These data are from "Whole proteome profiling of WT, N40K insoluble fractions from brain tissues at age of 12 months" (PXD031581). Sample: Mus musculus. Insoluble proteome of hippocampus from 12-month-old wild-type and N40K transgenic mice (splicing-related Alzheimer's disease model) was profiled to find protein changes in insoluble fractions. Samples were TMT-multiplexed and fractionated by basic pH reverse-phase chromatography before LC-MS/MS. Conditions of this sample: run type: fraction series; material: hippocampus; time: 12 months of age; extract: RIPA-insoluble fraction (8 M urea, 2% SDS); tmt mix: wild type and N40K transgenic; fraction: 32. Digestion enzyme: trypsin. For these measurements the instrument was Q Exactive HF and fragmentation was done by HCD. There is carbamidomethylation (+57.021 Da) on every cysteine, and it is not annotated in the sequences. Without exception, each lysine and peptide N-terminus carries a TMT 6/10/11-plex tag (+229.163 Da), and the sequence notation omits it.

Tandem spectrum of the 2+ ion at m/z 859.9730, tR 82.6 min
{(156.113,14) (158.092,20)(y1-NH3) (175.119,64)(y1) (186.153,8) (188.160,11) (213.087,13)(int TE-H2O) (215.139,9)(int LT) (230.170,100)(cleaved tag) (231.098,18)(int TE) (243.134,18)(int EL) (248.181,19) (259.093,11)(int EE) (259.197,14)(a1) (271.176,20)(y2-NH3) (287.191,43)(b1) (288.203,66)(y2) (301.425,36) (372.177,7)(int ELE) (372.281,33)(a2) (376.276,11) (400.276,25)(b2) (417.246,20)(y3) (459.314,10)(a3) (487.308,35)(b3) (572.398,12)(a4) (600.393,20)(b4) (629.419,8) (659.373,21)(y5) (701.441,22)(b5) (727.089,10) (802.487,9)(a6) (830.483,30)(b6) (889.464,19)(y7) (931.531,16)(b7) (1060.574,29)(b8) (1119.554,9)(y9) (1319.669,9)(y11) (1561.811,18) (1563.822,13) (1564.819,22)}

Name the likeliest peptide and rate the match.
  GLSLTETELEELR	99%

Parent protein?
Coiled-coil domain-containing protein 136 (Ccdc136, Q3TVA9), residues 48 to 60.

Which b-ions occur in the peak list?
b1, b2, b3, b4, b5, b6, b7 and b8.